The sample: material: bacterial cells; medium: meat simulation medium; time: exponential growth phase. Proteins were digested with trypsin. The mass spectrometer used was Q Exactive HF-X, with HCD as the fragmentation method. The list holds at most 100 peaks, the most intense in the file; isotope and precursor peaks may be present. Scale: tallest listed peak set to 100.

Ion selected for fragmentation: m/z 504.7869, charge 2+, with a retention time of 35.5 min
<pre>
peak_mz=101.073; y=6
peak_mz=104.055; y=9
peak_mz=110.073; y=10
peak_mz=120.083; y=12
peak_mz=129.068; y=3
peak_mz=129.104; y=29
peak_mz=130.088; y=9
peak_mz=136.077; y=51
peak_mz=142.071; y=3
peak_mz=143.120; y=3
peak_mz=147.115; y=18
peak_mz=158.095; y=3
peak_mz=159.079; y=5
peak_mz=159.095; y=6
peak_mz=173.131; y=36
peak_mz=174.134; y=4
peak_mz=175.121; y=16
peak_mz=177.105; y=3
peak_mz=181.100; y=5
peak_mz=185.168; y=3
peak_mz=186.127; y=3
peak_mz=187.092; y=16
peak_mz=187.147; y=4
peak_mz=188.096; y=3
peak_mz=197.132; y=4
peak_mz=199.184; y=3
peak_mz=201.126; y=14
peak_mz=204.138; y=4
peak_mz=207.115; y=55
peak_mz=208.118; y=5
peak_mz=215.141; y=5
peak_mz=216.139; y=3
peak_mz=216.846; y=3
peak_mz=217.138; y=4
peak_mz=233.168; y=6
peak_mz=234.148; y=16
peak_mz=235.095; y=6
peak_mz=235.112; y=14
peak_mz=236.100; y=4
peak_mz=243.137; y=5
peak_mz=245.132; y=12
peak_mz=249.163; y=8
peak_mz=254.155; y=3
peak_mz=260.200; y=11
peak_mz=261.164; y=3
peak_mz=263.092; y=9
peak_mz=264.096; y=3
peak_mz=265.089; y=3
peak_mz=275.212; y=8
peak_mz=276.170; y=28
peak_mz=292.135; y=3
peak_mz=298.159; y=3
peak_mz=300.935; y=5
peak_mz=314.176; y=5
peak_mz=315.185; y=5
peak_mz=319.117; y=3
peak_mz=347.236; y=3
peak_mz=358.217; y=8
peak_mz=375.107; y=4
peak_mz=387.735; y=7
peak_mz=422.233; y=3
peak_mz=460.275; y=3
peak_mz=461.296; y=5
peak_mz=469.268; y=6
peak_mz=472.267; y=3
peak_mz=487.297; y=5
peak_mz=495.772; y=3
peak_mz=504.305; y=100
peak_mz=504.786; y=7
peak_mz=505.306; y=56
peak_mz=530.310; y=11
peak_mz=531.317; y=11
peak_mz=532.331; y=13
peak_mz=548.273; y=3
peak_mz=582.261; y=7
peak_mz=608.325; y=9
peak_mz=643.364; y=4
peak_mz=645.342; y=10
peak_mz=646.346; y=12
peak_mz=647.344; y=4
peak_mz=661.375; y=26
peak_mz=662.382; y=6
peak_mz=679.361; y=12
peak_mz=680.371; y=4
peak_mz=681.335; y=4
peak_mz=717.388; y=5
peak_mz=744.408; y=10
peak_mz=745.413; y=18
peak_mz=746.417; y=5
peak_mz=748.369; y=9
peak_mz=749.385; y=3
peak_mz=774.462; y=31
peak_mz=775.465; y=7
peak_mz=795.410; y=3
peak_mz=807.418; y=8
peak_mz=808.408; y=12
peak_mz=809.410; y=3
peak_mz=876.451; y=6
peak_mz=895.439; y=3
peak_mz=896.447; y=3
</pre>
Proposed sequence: AYIEAWKK (confidence 99%)
PTMs: none; Calculated mass: 1007.5440 Da; Precursor error: +15.1 ppm; Intensity explained: 32%; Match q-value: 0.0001; Neutral mass: 1007.559 Da
Interpreted peaks:
207.115,a2
136.077,Imm-Y
774.462,y6
129.104,y1-18
661.375,y5
147.115,y1
235.112,b2
532.331,y4
130.088,y1-17
275.212,y2
504.786,precursor(2+)
775.465,y6 iso1
387.735,y6(2+)
662.382,y5 iso1
469.268,y7(2+)
159.095,Imm-W
461.296,y3
314.176,int. IEA
208.118,a2 iso1
643.364,y5-18
548.273,b5